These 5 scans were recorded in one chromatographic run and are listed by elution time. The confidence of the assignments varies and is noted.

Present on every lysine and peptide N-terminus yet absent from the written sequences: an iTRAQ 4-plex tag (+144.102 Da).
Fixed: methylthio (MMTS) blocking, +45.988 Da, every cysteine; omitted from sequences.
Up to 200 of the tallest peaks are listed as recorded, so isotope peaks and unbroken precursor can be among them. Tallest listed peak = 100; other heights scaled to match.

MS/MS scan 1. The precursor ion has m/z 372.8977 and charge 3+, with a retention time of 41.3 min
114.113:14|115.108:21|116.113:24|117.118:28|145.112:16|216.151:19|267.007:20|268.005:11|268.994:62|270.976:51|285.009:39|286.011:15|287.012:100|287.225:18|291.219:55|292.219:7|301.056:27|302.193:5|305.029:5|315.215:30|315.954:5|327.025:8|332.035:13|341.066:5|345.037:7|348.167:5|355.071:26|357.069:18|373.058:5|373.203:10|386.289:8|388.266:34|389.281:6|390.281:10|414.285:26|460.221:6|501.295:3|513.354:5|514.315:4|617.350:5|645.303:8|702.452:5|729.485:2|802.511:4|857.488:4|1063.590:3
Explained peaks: y1+ = 291.219, y2+ = 388.266, b2+ = 315.215, reporter = 117.118, b3+ = 414.285, reporter = 116.113, reporter = 115.108, b1+ = 216.151, a2+ = 287.225, reporter = 114.113, a3+ = 386.289, y1+ M+1 = 292.219, b4+ = 513.354
Best candidate: AVVVSEPK 0.80

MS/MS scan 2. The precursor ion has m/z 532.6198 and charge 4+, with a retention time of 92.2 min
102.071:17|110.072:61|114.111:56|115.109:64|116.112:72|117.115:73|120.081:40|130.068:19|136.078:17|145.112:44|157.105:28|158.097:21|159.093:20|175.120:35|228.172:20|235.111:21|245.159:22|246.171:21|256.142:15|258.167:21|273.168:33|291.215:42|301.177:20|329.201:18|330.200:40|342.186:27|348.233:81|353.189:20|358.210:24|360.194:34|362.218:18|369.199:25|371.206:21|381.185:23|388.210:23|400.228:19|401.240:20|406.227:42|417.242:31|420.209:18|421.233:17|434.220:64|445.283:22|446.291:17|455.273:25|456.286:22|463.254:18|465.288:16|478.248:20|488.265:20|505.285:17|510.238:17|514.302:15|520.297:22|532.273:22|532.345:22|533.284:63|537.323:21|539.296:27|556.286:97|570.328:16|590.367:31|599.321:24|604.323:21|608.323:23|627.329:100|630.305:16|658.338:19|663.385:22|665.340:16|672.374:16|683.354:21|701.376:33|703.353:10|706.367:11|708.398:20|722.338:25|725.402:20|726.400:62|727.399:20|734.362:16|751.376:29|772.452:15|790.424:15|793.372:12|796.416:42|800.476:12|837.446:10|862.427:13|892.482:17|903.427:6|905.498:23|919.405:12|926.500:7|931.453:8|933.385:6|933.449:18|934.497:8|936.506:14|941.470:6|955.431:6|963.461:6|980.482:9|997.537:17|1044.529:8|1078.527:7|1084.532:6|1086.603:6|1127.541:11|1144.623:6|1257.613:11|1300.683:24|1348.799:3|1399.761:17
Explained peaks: none
Best candidate: unidentified

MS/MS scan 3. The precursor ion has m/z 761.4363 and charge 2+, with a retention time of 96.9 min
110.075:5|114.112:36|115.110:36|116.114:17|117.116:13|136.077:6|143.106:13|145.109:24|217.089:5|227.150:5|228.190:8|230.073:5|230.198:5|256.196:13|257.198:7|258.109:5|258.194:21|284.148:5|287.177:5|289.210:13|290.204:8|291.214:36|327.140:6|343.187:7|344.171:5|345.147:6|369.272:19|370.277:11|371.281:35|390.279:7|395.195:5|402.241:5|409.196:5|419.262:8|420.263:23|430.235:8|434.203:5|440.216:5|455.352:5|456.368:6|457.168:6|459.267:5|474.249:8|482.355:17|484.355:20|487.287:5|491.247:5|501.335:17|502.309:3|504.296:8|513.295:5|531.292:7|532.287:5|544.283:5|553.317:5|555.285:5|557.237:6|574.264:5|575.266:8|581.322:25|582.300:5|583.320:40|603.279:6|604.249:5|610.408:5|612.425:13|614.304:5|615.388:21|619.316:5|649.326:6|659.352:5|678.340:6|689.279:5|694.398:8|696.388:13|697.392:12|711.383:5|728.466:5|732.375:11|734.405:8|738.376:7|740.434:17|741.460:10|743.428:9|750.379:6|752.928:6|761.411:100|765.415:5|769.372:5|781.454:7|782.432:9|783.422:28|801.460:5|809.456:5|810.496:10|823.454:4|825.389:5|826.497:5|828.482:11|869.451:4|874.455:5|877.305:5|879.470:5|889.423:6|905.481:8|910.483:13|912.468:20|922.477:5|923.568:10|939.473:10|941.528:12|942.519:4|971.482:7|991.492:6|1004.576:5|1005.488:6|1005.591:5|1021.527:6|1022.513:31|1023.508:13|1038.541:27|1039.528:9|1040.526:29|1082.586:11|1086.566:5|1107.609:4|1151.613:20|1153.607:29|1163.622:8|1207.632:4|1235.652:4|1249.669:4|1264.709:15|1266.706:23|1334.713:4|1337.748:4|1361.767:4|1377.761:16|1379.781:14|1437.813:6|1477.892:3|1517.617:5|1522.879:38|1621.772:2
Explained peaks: none
Best candidate: none found

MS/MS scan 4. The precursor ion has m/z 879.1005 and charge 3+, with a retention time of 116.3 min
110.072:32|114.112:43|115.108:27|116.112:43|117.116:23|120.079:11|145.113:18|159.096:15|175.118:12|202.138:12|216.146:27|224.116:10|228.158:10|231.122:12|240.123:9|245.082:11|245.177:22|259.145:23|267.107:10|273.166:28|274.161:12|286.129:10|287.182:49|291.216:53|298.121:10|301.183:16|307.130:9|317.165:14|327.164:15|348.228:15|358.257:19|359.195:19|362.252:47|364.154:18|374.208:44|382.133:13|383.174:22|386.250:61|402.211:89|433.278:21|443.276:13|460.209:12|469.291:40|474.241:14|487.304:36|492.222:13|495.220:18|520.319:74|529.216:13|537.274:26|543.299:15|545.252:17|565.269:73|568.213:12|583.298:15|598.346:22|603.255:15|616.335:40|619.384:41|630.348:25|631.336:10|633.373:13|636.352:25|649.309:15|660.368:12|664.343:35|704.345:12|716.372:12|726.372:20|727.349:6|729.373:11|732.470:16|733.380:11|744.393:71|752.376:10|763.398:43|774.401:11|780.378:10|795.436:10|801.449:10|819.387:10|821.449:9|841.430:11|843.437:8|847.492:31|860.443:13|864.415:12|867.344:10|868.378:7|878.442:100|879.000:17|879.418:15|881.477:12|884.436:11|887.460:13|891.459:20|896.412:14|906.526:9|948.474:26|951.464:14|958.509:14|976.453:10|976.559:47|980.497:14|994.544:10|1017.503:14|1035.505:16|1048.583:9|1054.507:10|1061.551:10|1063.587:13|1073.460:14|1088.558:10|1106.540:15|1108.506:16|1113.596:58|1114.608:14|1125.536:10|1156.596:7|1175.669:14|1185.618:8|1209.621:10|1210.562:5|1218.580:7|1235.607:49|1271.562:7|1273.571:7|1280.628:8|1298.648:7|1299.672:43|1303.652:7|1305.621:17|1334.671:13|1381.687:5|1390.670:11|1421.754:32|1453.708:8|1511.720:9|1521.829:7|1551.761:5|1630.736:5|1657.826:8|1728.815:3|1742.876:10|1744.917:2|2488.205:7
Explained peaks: none
Best candidate: none found

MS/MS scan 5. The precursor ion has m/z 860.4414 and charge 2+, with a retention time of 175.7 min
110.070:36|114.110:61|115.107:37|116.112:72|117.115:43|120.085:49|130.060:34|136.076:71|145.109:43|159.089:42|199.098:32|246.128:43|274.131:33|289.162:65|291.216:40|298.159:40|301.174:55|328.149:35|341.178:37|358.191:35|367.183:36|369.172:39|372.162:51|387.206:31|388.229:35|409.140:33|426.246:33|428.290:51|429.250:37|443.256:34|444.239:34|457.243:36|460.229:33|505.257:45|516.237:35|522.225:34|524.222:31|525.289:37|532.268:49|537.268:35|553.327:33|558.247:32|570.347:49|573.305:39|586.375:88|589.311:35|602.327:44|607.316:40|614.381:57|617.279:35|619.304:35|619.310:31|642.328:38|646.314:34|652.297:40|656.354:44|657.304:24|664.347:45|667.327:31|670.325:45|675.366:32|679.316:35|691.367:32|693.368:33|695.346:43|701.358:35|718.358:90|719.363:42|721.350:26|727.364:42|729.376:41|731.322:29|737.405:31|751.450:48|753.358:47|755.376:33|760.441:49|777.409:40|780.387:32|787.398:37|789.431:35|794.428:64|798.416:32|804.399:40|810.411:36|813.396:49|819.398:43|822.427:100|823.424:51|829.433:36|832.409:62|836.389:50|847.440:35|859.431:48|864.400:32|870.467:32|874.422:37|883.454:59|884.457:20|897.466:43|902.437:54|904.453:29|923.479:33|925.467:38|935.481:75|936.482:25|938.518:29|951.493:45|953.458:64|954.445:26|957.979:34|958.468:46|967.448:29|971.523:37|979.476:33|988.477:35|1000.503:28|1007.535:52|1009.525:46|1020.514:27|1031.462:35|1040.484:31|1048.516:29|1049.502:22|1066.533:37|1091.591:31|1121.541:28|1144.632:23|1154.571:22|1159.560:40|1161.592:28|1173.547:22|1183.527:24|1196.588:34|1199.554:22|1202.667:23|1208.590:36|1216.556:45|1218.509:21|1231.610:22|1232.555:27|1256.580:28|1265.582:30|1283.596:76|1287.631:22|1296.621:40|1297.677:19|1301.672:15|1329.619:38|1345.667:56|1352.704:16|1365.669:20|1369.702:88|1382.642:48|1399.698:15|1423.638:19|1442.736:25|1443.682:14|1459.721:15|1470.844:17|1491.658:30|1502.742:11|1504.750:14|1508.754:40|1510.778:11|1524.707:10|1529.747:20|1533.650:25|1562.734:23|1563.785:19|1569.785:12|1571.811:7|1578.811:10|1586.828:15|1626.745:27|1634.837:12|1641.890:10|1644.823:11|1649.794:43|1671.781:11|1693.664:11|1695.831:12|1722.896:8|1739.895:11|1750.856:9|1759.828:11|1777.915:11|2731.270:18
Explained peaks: none
Best candidate: unknown

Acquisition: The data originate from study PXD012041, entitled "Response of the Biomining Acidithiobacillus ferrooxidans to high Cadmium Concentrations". The material is from Acidithiobacillus ferrooxidans ATCC 53993. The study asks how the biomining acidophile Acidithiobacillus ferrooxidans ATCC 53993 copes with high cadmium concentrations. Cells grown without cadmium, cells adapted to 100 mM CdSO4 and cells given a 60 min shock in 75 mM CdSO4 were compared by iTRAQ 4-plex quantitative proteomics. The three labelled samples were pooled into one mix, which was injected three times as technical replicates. Enzyme: trypsin. The instrument in this experiment was TripleTOF 5600.